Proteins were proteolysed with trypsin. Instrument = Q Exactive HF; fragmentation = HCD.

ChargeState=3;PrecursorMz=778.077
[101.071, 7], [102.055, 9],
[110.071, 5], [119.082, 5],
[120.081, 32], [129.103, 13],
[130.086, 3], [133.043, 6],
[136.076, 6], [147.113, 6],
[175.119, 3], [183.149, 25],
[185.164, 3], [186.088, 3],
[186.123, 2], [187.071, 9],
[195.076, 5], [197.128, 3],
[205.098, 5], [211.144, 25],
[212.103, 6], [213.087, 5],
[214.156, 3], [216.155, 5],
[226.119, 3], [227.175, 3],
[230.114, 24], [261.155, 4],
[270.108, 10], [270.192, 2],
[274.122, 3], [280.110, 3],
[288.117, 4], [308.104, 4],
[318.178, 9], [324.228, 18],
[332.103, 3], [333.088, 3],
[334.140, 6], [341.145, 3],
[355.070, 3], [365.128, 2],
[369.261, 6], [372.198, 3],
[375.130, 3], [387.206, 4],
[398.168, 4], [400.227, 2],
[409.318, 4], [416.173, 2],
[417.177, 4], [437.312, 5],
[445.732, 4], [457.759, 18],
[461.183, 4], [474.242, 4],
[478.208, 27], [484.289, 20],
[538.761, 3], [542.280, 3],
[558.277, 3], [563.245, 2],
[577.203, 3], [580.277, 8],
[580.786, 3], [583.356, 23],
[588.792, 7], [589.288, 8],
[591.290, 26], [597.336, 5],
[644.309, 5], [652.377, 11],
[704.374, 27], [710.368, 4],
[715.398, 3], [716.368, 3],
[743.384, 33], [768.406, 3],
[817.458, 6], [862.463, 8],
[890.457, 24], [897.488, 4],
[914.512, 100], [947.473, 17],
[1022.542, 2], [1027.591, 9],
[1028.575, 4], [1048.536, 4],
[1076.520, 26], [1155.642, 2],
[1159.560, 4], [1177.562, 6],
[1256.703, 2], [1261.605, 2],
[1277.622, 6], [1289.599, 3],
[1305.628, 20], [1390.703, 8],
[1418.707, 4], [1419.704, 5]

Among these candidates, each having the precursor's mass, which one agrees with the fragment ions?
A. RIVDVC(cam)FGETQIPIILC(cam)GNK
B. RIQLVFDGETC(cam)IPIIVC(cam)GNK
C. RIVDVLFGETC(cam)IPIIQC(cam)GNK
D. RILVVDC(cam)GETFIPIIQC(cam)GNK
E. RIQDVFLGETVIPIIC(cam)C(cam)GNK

Option A: RIVDVC(cam)FGETQIPIILC(cam)GNK. The b and y ions that match come to 28 for A, 5 for B, 8 for C, 7 for D and 5 for E.

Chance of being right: 99%
Labelled peaks: {"101.071": "imm. Q", "102.055": "imm. E", "120.081": "imm. F", "129.103": "y1-H2O", "130.086": "y1-NH3", "133.043": "imm. C(cam)", "147.113": "y1", "183.149": "internal IP-CO", "187.071": "internal GE", "205.098": "internal FG", "211.144": "internal IP", "212.103": "internal TQ-H2O", "227.175": "internal II", "230.114": "internal TQ", "261.155": "y2", "270.108": "internal GET-H2O", "270.192": "b2", "274.122": "internal LC(cam)", "280.110": "internal C(cam)F-CO", "288.117": "internal GET", "308.104": "internal C(cam)F", "318.178": "y3", "324.228": "internal IPI", "332.103": "internal C(cam)GN", "334.140": "internal FGE", "365.128": "internal C(cam)FG", "369.261": "b3", "372.198": "b6(2+)", "375.130": "internal DVC(cam)", "387.206": "internal ILC(cam)", "437.312": "internal IPII", "445.732": "b7(2+)", "457.759": "y8(2+)", "461.183": "y4-NH3", "474.242": "b8(2+)", "478.208": "y4", "484.289": "b4", "538.761": "b9(2+)", "580.277": "b10-H2O(2+)", "583.356": "b5", "589.288": "b10(2+)", "591.290": "y5", "644.309": "b11-H2O(2+)", "704.374": "y6", "743.384": "b6", "817.458": "y7", "862.463": "b15-H2O(2+)", "890.457": "b7", "897.488": "y8-NH3", "914.512": "y8", "947.473": "b8", "1027.591": "y9", "1076.520": "b9", "1155.642": "y10", "1159.560": "b10-H2O", "1177.562": "b10", "1256.703": "y11", "1277.622": "a11", "1305.628": "b11", "1418.707": "b12", "1419.704": "b12+i"}